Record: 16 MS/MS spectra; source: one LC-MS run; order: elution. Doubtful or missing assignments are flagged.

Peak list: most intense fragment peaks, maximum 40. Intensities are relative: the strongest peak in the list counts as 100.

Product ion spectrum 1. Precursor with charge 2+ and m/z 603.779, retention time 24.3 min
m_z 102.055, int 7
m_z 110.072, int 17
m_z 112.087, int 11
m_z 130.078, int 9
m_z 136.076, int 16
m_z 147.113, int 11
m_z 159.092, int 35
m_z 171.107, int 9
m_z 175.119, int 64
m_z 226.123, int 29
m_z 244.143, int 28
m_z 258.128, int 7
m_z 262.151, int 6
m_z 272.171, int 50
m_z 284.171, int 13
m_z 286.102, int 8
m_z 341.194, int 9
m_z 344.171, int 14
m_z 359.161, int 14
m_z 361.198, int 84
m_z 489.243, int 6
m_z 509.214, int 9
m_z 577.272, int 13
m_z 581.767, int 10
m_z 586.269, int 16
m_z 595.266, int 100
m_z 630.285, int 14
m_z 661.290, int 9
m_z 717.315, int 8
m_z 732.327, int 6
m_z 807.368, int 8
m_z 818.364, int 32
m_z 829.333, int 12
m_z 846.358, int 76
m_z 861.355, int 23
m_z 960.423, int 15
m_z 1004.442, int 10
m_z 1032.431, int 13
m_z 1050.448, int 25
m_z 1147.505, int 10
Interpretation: RGGETESEWR
ID confidence: secure
Modifications: none; Chemical formula: C49H75N17O19; Calculated monoisotopic mass: 1205.5425 Da; Protein match: Eukaryotic translation initiation factor 3 subunit A (EIF3A, A0A8V0XE72); Protein's organism: Gallus gallus
Interpreted peaks: 175.12 (y1); 361.20 (y2); 577.27 (y4); 807.37 (y6); 1050.45 (y9); 630.29 (b6); 717.32 (b7); 359.16 (b7^2); 846.36 (b8); 1032.43 (b9); 344.17 (y2-NH3); 829.33 (b8-NH3); 818.36 (a8); 1004.44 (a9); 595.27 (precursor-NH3^2); 102.06 (imm(E)); 112.09 (imm(R-NH3)); 159.09 (imm(W))

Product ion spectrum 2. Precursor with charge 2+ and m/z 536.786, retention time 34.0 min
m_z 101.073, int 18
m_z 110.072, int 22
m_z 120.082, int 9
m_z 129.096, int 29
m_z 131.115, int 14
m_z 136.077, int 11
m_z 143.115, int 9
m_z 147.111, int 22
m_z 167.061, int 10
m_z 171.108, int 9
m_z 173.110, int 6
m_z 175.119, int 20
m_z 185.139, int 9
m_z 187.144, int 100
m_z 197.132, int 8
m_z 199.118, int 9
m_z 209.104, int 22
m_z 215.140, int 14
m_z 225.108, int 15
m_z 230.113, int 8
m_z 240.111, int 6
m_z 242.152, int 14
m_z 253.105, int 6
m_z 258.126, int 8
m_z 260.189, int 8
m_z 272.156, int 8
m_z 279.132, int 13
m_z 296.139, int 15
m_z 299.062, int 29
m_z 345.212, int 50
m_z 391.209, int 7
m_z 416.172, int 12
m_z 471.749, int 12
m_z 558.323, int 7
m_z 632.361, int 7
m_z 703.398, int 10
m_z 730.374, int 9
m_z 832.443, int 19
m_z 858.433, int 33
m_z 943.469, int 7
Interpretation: TIGAGDGGVPTK
ID confidence: secure
Modifications: none; Chemical formula: C45H77N13O17; Calculated monoisotopic mass: 1071.5560 Da; Protein match: RNA-binding protein 26 (RBM26, A0A1D5NWP6); Protein's organism: Gallus gallus
Interpreted peaks: 147.11 (y1); 345.21 (y3); 558.32 (y6); 730.37 (y8); 858.43 (y10); 215.14 (b2); 272.16 (b3); 197.13 (b2-H2O); 187.14 (a2); 242.15 (internal IGA)

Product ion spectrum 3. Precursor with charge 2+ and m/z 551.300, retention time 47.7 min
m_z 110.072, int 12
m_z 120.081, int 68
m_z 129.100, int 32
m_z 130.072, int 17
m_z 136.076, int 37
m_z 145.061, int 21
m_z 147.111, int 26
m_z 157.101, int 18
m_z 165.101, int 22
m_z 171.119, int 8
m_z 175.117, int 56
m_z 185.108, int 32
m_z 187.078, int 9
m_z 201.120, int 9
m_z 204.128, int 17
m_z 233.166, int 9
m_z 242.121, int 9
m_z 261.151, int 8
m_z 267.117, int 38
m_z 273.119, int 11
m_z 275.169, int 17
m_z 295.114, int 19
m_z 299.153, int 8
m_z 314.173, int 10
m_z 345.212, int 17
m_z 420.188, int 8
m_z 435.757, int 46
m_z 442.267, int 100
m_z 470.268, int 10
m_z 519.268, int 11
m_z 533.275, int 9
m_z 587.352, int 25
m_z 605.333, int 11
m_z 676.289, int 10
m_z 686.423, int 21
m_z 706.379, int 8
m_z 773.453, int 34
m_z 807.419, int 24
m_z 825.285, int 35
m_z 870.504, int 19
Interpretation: SGSPSVAQLAGK
ID confidence: secure
Modifications: none; Chemical formula: C46H80N14O17; Calculated monoisotopic mass: 1100.5826 Da
Interpreted peaks: 147.11 (y1); 275.17 (y3); 587.35 (y6); 686.42 (y7); 773.45 (y8); 870.50 (y9); 435.76 (y9^2); 145.06 (b2); 470.27 (y10-H2O^2)
Probable second peptide in the scan: M[Oxidation]FTTYPPTK (2+, m/z 551.27): 295.11 (b2); 345.21 (y3); 442.27 (y4); 605.33 (y5); 706.38 (y6)

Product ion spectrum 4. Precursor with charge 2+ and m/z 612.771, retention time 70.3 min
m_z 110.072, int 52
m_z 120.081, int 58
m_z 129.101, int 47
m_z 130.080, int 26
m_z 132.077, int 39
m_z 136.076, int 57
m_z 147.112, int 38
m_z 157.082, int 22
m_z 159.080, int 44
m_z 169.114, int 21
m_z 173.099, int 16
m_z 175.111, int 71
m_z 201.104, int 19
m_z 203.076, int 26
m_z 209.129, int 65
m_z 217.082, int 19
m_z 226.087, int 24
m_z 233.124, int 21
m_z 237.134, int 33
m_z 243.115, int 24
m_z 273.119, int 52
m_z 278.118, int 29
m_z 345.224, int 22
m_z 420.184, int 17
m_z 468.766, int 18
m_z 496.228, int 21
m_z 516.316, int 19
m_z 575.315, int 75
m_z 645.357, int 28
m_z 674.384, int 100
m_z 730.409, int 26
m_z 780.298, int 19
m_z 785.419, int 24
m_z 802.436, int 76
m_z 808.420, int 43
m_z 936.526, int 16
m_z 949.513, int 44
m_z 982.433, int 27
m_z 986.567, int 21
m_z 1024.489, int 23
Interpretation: NQGNSDIC[Methylthio]SLK
ID confidence: probable
Modifications: methylthio (MMTS) blocking on C8; Chemical formula: C47H81N15O19S2; Calculated monoisotopic mass: 1223.5275 Da; Protein match: Dedicator of cytokinesis 8 (DOCK8, A0A8V0Y442); Protein's organism: Gallus gallus
Interpreted peaks: 147.11 (y1); 496.23 (y4); 982.43 (y9); 129.10 (y1-H2O)

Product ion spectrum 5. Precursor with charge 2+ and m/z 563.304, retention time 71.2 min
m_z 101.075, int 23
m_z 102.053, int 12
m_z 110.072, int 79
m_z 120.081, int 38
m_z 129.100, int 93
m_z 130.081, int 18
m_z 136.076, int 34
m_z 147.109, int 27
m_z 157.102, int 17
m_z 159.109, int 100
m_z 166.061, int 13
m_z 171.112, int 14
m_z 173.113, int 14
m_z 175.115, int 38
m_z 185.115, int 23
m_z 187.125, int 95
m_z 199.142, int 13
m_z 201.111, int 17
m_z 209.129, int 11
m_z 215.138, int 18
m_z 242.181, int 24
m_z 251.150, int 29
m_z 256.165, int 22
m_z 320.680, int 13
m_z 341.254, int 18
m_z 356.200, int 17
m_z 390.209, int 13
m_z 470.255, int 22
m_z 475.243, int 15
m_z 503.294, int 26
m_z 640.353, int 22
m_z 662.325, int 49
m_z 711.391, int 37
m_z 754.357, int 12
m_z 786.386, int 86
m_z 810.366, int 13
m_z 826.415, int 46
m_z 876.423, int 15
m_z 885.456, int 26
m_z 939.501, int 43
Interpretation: GLDISHLSQR
ID confidence: probable
Modifications: none; Chemical formula: C47H80N16O16; Calculated monoisotopic mass: 1124.5938 Da
Interpreted peaks: 390.21 (y3); 503.29 (y4); 640.35 (y5); 320.68 (y5^2); 171.11 (b2); 110.07 (imm(H))

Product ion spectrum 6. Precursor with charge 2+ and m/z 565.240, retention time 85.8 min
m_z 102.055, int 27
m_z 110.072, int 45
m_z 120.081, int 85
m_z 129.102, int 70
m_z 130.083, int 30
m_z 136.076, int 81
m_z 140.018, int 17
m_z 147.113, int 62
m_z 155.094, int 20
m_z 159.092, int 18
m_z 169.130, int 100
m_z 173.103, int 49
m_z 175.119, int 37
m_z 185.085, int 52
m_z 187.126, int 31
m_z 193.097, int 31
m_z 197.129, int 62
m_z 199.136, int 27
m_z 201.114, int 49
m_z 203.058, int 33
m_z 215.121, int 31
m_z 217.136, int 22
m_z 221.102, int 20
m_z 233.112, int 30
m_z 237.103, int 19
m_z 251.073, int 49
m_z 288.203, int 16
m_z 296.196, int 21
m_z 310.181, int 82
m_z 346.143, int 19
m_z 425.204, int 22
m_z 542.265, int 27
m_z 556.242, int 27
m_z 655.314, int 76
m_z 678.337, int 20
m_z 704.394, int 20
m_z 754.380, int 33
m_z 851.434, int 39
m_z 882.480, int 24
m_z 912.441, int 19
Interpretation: EC[Methylthio]PVVMDYK
ID confidence: secure
Modifications: methylthio (MMTS) blocking on C2; Chemical formula: C48H76N10O15S3; Calculated monoisotopic mass: 1128.4654 Da; Protein match: Phosphoserine aminotransferase (PSAT1, A0A8V0YSF7); Protein's organism: Gallus gallus
Interpreted peaks: 147.11 (y1); 425.20 (y3); 556.24 (y4); 655.31 (y5); 754.38 (y6); 851.43 (y7); 129.10 (y1-H2O); 102.06 (a1); 296.20 (internal PVV); 346.14 (internal VMD); 542.27 (internal PVVMD); 136.08 (imm(Y))

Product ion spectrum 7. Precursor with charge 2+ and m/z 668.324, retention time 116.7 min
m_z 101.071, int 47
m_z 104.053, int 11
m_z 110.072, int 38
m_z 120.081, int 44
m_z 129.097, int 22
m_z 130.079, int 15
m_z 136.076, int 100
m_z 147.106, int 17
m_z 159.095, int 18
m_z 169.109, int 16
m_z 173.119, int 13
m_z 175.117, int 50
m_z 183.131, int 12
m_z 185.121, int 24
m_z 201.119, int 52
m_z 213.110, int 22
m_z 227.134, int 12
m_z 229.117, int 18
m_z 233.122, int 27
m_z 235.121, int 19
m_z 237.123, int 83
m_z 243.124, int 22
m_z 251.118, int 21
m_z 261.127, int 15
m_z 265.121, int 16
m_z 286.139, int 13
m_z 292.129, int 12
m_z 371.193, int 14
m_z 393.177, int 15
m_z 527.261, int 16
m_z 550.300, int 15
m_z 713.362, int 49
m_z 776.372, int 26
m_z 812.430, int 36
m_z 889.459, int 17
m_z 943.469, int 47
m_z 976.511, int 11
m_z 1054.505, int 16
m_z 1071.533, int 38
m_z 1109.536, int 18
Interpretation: TYQMVYFLDR
ID confidence: secure
Modifications: none; Chemical formula: C62H90N14O17S; Calculated monoisotopic mass: 1334.6329 Da; Protein match: Aminopeptidase B (RNPEP, A0A8V1A0A4); Protein's organism: Gallus gallus
Interpreted peaks: 175.12 (y1); 550.30 (y4); 713.36 (y5); 812.43 (y6); 943.47 (y7); 1071.53 (y8); 265.12 (b2); 393.18 (b3); 1054.51 (y8-NH3); 527.26 (y8-H2O^2); 237.12 (a2); 229.12 (internal LD); 292.13 (internal YQ); 101.07 (imm(Q)); 104.05 (imm(M)); 120.08 (imm(F)); 136.08 (imm(Y))

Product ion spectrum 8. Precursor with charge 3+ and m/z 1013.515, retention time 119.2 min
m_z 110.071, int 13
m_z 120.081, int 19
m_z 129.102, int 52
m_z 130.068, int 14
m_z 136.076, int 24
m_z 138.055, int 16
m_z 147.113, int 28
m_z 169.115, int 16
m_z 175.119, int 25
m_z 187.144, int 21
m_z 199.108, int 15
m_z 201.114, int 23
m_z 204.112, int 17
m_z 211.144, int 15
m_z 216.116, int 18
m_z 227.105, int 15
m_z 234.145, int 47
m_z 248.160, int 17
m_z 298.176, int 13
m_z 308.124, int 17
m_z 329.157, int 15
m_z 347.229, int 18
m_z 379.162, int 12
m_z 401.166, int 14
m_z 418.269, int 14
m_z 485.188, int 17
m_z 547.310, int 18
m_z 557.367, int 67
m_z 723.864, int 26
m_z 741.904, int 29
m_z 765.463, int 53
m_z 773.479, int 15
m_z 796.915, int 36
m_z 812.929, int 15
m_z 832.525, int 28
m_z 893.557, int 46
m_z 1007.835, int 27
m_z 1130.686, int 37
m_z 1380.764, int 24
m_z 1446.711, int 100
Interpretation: DGRPLLIKPEEESQPMSENDLLEGLTK
ID confidence: probable
Modifications: none; Chemical formula: C130H216N34O47S; Calculated monoisotopic mass: 3037.5278 Da
Interpreted peaks: 147.11 (y1); 248.16 (y2); 418.27 (y4); 547.31 (y5); 773.48 (y7); 1446.71 (y13); 723.86 (y13^2); 329.16 (b3); 765.46 (b7); 893.56 (b8); 796.92 (b14^2); 129.10 (y1-H2O); 1007.84 (precursor-NH3^3); 485.19 (internal PEEE)

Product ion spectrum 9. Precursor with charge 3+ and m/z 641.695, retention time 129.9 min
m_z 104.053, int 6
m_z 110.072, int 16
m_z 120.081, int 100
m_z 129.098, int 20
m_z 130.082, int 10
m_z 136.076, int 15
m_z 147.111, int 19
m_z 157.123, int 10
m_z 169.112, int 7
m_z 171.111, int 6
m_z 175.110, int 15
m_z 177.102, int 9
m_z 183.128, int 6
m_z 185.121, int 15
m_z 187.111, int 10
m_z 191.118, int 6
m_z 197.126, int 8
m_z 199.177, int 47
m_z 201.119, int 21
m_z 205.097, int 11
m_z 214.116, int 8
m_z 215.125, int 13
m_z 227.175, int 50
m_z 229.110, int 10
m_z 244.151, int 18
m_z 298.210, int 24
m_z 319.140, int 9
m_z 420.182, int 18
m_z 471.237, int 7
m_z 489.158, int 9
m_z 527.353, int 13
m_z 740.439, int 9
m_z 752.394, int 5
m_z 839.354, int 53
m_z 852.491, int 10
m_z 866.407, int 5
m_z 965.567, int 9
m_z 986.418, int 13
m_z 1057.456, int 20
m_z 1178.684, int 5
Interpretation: FGNLDVVNVLTSHPAIVK
ID confidence: probable
Modifications: none; Chemical formula: C88H143N23O25; Calculated monoisotopic mass: 1922.0625 Da; Protein match: Ankyrin repeat and LEM domain-containing protein 2 (ANKLE2, A0A8V0ZAD6); Protein's organism: Gallus gallus
Interpreted peaks: 147.11 (y1); 527.35 (y5); 852.49 (y8); 965.57 (y9); 1178.68 (y11); 205.10 (b2); 319.14 (b3); 177.10 (a2); 110.07 (imm(H)); 120.08 (imm(F))

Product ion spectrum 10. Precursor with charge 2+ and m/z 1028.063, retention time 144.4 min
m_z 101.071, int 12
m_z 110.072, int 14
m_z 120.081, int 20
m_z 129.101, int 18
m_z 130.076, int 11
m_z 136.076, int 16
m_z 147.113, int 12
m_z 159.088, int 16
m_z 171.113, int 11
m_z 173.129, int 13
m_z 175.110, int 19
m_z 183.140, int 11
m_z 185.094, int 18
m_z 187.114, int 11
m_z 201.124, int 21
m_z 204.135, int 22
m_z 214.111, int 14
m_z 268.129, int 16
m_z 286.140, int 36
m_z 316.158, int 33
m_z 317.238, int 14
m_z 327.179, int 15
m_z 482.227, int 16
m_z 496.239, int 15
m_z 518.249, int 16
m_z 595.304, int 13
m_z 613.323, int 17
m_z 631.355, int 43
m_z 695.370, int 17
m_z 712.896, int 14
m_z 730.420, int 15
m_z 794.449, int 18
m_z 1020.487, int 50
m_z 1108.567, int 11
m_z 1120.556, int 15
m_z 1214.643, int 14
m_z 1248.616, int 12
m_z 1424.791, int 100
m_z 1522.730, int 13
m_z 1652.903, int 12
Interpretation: TTTVDLPIENQLVWQIGK
ID confidence: probable
Modifications: none; Chemical formula: C93H151N23O29; Calculated monoisotopic mass: 2054.1048 Da; Protein match: Heat shock 70 kDa protein 4 (HSPA4, A0A1D5PPF8); Protein's organism: Gallus gallus
Interpreted peaks: 147.11 (y1); 204.14 (y2); 631.36 (y5); 730.42 (y6); 1214.64 (y10); 712.90 (y12^2); 1652.90 (y14); 518.25 (b5); 1424.79 (b13); 129.10 (y1-H2O); 185.09 (b2-H2O); 286.14 (b3-H2O); 613.32 (b6-H2O); 175.11 (a2); 171.11 (internal IG); 173.13 (internal TV-CO); 201.12 (internal TV); 695.37 (internal PIENQL); 101.07 (imm(Q))

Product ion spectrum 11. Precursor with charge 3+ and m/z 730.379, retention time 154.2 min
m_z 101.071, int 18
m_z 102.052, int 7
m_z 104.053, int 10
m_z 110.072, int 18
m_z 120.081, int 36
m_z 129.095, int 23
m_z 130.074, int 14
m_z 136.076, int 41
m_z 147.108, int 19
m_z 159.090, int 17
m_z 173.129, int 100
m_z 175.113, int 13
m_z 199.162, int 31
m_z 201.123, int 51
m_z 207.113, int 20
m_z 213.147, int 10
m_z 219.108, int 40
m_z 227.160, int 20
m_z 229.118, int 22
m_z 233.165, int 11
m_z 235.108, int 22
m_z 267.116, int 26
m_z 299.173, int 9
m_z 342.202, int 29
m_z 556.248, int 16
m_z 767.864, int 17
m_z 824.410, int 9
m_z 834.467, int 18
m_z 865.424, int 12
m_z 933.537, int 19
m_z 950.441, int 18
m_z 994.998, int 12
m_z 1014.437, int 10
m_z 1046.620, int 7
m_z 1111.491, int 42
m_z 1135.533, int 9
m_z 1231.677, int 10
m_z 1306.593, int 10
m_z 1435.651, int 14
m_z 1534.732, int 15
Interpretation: TVLDLIVEDLQSNTEDKEK
ID confidence: probable
Modifications: none; Chemical formula: C93H157N23O37; Calculated monoisotopic mass: 2188.1111 Da; Protein match: Vir like m6A methyltransferase associated (VIRMA, A0A1D5PLG6); Protein's organism: Gallus gallus
Interpreted peaks: 950.44 (y8); 1306.59 (y11); 1435.65 (y12); 1534.73 (y13); 767.86 (y13^2); 824.41 (y14^2); 995.00 (y17^2); 201.12 (b2); 173.13 (a2); 342.20 (internal LDL); 101.07 (imm(Q))

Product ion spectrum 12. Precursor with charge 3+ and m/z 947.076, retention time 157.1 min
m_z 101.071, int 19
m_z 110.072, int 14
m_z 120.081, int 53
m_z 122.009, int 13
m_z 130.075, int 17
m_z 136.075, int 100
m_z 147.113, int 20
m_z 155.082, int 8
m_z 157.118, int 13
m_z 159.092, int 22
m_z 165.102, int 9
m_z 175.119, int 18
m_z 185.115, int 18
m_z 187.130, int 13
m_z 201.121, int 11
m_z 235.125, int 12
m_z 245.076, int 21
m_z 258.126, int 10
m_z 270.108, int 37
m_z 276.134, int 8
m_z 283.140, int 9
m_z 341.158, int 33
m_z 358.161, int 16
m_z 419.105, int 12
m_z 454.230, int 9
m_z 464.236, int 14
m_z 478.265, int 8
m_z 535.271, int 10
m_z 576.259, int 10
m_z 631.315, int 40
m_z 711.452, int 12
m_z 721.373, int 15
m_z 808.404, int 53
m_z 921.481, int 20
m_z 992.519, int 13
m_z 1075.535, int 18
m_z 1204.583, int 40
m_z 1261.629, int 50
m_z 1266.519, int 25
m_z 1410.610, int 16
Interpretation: LGYSPGQC[Methylthio]EWVYC[Methylthio]PGDAISSVATSEK
ID confidence: probable
Modifications: methylthio (MMTS) blocking on C8 and methylthio (MMTS) blocking on C13; Chemical formula: C122H183N29O41S4; Calculated monoisotopic mass: 2838.2009 Da; Protein match: peptidylprolyl isomerase (PPWD1, F1NAJ2); Protein's organism: Gallus gallus
Interpreted peaks: 147.11 (y1); 464.24 (y4); 535.27 (y5); 721.37 (y7); 808.40 (y8); 921.48 (y9); 992.52 (y10); 1261.63 (y13); 631.32 (y13^2); 1410.61 (y14); 1266.52 (b11); 155.08 (internal PG); 201.12 (internal IS); 270.11 (internal PGD); 283.14 (internal PGQ); 419.11 (internal C[Methylthio]PGD); 454.23 (internal PGDAI); 101.07 (imm(Q)); 136.08 (imm(Y)); 159.09 (imm(W))

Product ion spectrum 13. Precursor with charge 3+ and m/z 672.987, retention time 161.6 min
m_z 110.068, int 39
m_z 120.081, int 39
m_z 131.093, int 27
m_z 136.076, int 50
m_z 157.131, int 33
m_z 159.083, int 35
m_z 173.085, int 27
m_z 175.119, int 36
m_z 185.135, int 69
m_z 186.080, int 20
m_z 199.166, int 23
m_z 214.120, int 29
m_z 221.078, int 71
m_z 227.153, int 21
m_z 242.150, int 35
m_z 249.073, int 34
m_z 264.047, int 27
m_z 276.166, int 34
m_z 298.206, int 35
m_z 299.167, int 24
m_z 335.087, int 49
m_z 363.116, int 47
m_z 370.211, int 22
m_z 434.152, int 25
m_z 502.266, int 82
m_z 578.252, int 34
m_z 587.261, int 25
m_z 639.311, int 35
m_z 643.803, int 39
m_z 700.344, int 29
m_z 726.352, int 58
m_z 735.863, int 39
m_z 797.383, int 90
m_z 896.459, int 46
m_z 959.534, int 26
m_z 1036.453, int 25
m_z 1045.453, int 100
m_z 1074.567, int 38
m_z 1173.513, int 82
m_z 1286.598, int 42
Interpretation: VC[Methylthio]NALALLQC[Methylthio]VASHPETR
ID confidence: secure
Modifications: methylthio (MMTS) blocking on C2 and methylthio (MMTS) blocking on C10; Chemical formula: C83H141N25O25S4; Calculated monoisotopic mass: 2015.9413 Da
Interpreted peaks: 175.12 (y1); 276.17 (y2); 502.27 (y4); 726.35 (y6); 797.38 (y7); 896.46 (y8); 1045.45 (y9); 1173.51 (y10); 587.26 (y10^2); 1286.60 (y11); 643.80 (y11^2); 700.34 (y12^2); 735.86 (y13^2); 249.07 (b2); 363.12 (b3); 434.15 (b4); 578.25 (y10-H2O^2); 221.08 (a2); 242.15 (internal LQ); 264.05 (internal C[Methylthio]N); 335.09 (internal C[Methylthio]NA); 370.21 (internal NALA)

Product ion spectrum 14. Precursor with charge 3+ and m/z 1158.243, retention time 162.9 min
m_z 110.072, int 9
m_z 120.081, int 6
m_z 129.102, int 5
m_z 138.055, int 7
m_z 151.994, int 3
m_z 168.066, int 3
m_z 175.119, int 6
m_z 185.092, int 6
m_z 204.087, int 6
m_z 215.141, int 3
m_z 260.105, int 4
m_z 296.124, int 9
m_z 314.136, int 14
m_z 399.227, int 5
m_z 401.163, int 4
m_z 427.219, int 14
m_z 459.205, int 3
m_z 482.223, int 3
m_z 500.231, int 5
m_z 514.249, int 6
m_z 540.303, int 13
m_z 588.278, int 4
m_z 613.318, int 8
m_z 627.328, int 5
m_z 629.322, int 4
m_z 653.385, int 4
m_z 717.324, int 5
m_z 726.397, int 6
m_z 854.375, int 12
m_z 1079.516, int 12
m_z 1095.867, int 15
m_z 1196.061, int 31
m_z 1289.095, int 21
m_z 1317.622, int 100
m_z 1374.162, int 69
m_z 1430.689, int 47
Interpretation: VSPSEIILGWYATGHDITEHSVLIHEYYSR
ID confidence: probable
Modifications: none; Chemical formula: C159H234N40O48; Calculated monoisotopic mass: 3471.7099 Da; Protein match: Eukaryotic translation initiation factor 3 subunit F (EIF3F, A0A8V0ZBR5); Protein's organism: Gallus gallus
Interpreted peaks: 175.12 (y1); 588.28 (y4); 717.32 (y5); 854.38 (y6); 1196.06 (y20^2); 1289.10 (y21^2); 1317.62 (y22^2); 1374.16 (y23^2); 1430.69 (y24^2); 500.23 (b5); 613.32 (b6); 726.40 (b7); 482.22 (b5-H2O); 185.09 (internal SP); 296.12 (internal PSE-H2O); 314.14 (internal PSE); 401.16 (internal SPSE); 427.22 (internal PSEI); 459.21 (internal DITE); 540.30 (internal PSEII); 653.39 (internal PSEIIL); 110.07 (imm(H))

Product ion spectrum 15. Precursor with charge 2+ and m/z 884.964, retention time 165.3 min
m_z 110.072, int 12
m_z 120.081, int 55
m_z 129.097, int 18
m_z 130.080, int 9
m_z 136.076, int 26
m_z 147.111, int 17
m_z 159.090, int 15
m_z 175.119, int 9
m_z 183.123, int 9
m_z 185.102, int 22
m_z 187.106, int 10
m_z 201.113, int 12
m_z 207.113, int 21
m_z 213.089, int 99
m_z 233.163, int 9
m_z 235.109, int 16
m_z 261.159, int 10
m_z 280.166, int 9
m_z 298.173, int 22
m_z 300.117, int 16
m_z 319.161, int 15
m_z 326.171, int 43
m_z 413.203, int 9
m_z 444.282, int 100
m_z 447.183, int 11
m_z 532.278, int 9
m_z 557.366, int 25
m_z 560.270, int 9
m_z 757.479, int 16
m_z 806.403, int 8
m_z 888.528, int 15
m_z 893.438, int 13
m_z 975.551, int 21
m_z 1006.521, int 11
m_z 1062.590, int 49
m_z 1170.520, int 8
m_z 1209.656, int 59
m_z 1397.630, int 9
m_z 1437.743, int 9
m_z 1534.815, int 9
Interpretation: FSPDIFSSMSILPSLK
ID confidence: secure
Modifications: none; Chemical formula: C82H129N17O24S; Calculated monoisotopic mass: 1767.9117 Da; Protein match: Enhancer of mRNA-decapping protein 4 (EDC4, A0A1D5P1Q3); Protein's organism: Gallus gallus
Interpreted peaks: 147.11 (y1); 444.28 (y4); 557.37 (y5); 757.48 (y7); 888.53 (y8); 975.55 (y9); 1062.59 (y10); 1209.66 (y11); 1437.74 (y13); 1534.82 (y14); 235.11 (b2); 447.18 (b4); 560.27 (b5); 207.11 (a2); 532.28 (a5); 233.16 (internal IF-CO); 261.16 (internal IF); 280.17 (internal LPS-H2O); 298.17 (internal LPS); 300.12 (internal SPD); 326.17 (internal PDI); 413.20 (internal SPDI); 120.08 (imm(F))

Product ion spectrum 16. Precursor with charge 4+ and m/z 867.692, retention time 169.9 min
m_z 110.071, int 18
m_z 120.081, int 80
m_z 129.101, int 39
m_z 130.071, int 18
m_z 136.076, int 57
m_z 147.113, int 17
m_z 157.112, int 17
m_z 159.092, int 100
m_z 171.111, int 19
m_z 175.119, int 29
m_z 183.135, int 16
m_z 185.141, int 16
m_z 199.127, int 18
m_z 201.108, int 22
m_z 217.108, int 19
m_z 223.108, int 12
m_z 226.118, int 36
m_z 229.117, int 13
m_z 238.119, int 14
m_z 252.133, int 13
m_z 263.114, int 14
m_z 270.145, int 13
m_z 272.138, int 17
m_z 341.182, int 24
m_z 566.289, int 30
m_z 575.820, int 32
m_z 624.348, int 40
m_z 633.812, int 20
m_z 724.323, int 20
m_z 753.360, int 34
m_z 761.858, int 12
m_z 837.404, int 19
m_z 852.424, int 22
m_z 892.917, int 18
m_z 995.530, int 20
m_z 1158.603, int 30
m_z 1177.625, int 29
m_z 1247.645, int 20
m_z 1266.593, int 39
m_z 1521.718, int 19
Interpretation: LPGTPITDSLLSWPQPTAAPSAPTTDVWGDFTK
ID confidence: uncertain
Interpreted peaks: 147.11 (y1); 753.36 (y6); 852.42 (y7); 1266.59 (y11); 633.81 (y11^2); 1521.72 (y14); 995.53 (b10); 129.10 (y1-H2O); 1177.63 (b12-H2O); 252.13 (internal PTA-H2O); 270.15 (internal PTA); 341.18 (internal PTAA); 566.29 (internal PQPTAA); 120.08 (imm(F)); 159.09 (imm(W))

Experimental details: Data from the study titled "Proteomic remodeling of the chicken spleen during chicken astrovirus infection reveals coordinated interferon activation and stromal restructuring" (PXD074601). The sample comes from Gallus gallus. Conditions of this sample: strain: specific-pathogen-free White Leghorn; material: spleen; time: 4 days post-infection. Enzyme: trypsin. Instrument | Q Exactive.